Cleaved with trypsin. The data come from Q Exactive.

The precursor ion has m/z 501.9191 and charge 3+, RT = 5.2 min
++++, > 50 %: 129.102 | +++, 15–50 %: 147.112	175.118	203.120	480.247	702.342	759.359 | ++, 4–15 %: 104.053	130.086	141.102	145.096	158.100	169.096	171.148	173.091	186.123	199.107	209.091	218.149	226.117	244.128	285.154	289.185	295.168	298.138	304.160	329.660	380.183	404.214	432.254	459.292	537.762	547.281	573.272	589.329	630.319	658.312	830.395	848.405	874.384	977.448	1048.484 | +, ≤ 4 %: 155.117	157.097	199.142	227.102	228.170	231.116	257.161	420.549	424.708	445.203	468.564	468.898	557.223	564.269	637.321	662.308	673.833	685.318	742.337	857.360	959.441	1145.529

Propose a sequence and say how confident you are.
  MVKPAESGDGKDAAK (confidence 99%)

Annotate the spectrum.
y1 147.112, y2 218.149, y3 289.185, y3++ 145.096, y4 404.214, y6 589.329, y6++ 295.168, y9 848.405, y9++ 424.708, y10 977.448, y11 1048.484, y12 1145.529, y12++ 573.272, y13++ 637.321, b2 231.116, y1-H2O 129.102, y1-NH3 130.086, y9-H2O 830.395, y10-H2O 959.441, y12-H2O++ 564.269, a2 203.120, internal-PAE 298.138, M immonium 104.053

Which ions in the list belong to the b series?
b2.

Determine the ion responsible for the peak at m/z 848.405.
That peak, m/z 848.405, is y9: the last 9 residues (SGDGKDAAK), charge 1+.

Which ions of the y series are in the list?
y1, y2, y3, y4, y6, y9, y10, y11, y12 and y13.

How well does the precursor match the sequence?
By calculation the m/z is 501.9206, which means an error of -2.9 ppm.